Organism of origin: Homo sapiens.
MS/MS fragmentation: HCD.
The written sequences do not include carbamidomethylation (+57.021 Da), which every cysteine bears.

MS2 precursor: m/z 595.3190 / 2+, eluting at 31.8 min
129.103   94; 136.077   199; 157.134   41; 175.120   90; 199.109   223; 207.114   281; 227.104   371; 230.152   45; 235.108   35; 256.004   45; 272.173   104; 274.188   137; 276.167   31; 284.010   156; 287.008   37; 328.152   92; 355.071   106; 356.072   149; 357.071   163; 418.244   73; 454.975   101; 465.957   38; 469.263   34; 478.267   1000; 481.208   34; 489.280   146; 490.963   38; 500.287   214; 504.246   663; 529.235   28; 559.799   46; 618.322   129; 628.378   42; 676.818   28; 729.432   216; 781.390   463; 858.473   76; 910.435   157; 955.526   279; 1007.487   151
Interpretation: AYPETKPEVR (0.99)
Modifications: none; Theoretical neutral mass: 1188.6139 Da; Error: +8.0 ppm; Precursor neutral mass: 1188.623 Da
Peak assignments:
129.103   94 <?>; 136.077   199 <Imm-Y>; 157.134   41 <?>; 175.120   90 <y1>; 199.109   223 <int PE-CO>; 207.114   281 <a2>; 227.104   371 <int PE>; 230.152   45 <int TK>; 235.108   35 <b2>; 256.004   45 <?>; 272.173   104 <?>; 274.188   137 <y2>; 276.167   31 <?>; 284.010   156 <?>; 287.008   37 <?>; 328.152   92 <int PET>; 355.071   106 <?>; 356.072   149 <?>; 357.071   163 <?>; 418.244   73 <?>; 454.975   101 <?>; 465.957   38 <?>; 469.263   34 <y8-H2O 2+>; 478.267   1000 <y8 2+>; 481.208   34 <?>; 489.280   146 <?>; 490.963   38 <?>; 500.287   214 <y4>; 504.246   663 <?>; 529.235   28 <?>; 559.799   46 <y9 2+>; 618.322   129 <?>; 628.378   42 <y5>; 676.818   28 <?>; 729.432   216 <y6>; 781.390   463 <?>; 858.473   76 <y7>; 910.435   157 <?>; 955.526   279 <y8>; 1007.487   151 <?>